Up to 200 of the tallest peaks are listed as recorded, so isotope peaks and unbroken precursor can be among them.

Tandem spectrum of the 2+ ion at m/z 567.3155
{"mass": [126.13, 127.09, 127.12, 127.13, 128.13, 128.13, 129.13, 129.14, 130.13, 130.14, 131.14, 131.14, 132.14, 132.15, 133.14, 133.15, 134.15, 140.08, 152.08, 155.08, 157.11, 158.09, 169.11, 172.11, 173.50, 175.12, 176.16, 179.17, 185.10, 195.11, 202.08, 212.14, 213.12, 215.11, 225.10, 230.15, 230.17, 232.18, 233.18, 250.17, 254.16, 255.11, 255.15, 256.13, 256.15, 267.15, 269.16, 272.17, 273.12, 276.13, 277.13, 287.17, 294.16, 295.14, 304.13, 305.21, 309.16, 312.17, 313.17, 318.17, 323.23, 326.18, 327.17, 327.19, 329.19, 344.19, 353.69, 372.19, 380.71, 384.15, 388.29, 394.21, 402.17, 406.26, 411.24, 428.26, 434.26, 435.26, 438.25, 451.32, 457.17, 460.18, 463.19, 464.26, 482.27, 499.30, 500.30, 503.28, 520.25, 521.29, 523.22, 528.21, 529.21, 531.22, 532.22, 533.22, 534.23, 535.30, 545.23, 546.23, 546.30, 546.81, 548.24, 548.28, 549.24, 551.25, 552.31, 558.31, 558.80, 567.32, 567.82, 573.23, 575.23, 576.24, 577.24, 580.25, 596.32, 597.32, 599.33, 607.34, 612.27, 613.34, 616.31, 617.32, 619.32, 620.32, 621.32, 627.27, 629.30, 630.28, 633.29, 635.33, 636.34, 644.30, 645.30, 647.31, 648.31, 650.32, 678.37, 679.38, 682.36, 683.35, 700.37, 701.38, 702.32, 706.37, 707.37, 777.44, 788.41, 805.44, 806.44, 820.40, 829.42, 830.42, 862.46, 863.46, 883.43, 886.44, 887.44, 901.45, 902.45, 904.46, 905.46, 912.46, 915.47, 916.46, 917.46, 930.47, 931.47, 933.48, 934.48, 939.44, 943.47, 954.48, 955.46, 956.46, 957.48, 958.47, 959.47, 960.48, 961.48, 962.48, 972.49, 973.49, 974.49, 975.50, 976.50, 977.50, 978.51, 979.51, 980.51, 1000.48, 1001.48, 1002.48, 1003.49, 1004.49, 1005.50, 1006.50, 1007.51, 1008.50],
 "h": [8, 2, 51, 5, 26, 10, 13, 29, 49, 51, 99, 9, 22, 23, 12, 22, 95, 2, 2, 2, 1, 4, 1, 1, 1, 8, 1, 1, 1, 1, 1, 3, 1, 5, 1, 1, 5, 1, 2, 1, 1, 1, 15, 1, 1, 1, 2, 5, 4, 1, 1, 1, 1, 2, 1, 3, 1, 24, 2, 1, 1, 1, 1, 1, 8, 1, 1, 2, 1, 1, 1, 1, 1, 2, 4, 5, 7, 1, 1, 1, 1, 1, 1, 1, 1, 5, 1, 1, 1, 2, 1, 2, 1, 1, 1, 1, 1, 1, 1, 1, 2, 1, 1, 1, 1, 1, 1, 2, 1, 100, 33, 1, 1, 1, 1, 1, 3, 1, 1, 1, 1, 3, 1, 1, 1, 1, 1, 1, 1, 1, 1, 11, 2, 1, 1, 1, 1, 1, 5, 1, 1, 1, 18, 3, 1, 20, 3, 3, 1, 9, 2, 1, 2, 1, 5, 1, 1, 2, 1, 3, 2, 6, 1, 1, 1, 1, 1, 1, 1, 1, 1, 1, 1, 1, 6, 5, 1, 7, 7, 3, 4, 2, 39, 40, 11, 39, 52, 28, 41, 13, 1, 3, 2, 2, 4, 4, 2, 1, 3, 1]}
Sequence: [TMTpro]-ESNAVGPR
Estimated confidence: confident
Modifications: a TMTpro tag on the N-terminus
Molecular formula: C41[13C]7H81N13[15N]2O16
Precursor error: +0.3 ppm
Intensity explained: 67%
Cleavages seen: 7 of 7
From protein: Sodium-dependent dopamine transporter (Slc6a3, P23977)
Residues: 20-27
Taxon: Rattus norvegicus
Fragment assignments:
ion	m/z
parent^2+	567.32
tag reporter	131.14
tag reporter	134.15
tag reporter	127.12
tag reporter	130.14
tag reporter	130.13
parent^2+ isotope	567.82
tag reporter	129.14
tag reporter	128.13
y3-NH3	312.17
tag reporter	132.15
tag reporter	133.15
tag reporter	132.14
b4	706.37
y7	700.37
y2-NH3	255.15
tag reporter	129.13
tag reporter	133.14
b3	635.33
tag reporter	128.13
tag reporter	131.14
b5	805.44
tag reporter	126.13
y3	329.19
y1	175.12
b1	434.26
a4	678.37
b6	862.46
y2	272.17
y5	499.30
tag reporter	127.13
y4	428.26
internal SNA	273.12
y1-NH3	158.09
y4-NH3	411.24
b4 isotope	707.37
y7 isotope	701.38
a5	777.44
tag ion	305.21
y6-NH3	596.32
y6	613.34
b2	521.29
a1	406.26
y3-NH3 isotope	313.17
b5 isotope	806.44
parent-H2O^2+	558.31
b3 isotope	636.34
internal SNAV	372.19
y1-H2O	157.11
b6 isotope	863.46
a3	607.34
y7-NH3	683.35
parent-NH3^2+	558.80
y2-NH3 isotope	256.15
y5 isotope	500.30
b2-H2O	503.28
b1 isotope	435.26
a4 isotope	679.38
b3-H2O	617.32
y5-NH3	482.27
y2-H2O	254.16
b5-NH3	788.41
y7-H2O	682.36
y6-NH3 isotope	597.32
internal SNA-H2O	255.11

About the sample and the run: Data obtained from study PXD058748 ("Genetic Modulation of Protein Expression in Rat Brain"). The sample comes from Rattus norvegicus. Conditions of this sample: material: whole brain. enzyme=trypsin. The fragmentation method was HCD, and the measurements were made on Orbitrap Fusion.